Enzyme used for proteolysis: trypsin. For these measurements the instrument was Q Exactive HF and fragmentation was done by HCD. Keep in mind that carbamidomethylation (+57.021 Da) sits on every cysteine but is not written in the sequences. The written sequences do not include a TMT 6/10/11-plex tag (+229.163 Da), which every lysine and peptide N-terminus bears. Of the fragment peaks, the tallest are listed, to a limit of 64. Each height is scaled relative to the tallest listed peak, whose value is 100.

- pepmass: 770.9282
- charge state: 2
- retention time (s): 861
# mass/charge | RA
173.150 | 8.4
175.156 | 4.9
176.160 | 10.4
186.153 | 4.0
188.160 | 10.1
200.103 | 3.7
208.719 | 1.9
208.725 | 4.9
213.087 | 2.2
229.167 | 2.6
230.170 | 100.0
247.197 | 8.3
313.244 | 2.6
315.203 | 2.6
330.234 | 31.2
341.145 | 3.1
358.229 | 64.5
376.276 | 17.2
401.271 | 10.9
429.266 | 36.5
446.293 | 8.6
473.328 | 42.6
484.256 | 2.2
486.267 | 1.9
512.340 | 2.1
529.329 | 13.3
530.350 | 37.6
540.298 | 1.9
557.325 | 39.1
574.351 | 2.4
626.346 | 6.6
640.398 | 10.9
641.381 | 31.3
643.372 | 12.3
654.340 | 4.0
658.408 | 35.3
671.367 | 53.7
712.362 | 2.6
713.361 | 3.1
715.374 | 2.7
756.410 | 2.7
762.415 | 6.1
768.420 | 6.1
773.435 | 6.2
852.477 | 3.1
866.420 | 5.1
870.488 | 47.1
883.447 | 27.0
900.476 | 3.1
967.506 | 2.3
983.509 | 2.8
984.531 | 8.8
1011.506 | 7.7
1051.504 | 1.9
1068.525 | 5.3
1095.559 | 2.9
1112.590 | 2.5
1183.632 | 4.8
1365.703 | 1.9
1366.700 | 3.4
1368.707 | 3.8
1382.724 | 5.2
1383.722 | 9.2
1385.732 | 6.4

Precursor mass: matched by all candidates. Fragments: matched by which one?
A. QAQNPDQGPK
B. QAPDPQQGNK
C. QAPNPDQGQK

A
The number of matched b and y ions is 17 for A, 5 for B and 5 for C.

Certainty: firm
Annotated peaks:
| m/z | ion |
|---|---|
| 230.17 | intact tag |
| 358.23 | b(1) |
| 671.37 | b(4) |
| 870.49 | y(6) |
| 473.33 | y(2) |
| 557.33 | b(3) |
| 530.35 | y(3) |
| 429.27 | b(2) |
| 658.41 | y(4) |
| 641.38 | y(4)-NH3 |
| 330.23 | a(1) |
| 883.45 | b(6) |
| 376.28 | y(1) |
| 529.33 | a(3) |
| 643.37 | a(4) |
| 401.27 | a(2) |
| 640.40 | y(4)-H2O |
| 984.53 | y(7) |
| 1011.51 | b(7) |
| 773.44 | y(5) |
| 762.42 | prec-NH3²⁺ |
| 768.42 | b(5) |
| 1068.53 | b(8) |
| 866.42 | b(6)-NH3 |
| 1183.63 | y(9) |
| 654.34 | b(4)-NH3 |
| 200.10 | internal-AQ |
| 852.48 | y(6)-H2O |
| 341.15 | internal-PDQ |
| 1095.56 | y(8)-NH3 |
| 983.51 | a(7) |
| 756.41 | y(5)-NH3 |
| 1112.59 | y(8) |
| 967.51 | y(7)-NH3 |
| 213.09 | internal-PD |
| 484.26 | y(7)-NH3²⁺ |
| 512.34 | y(3)-H2O |
| 540.30 | b(3)-NH3 |
| 1051.50 | b(8)-NH3 |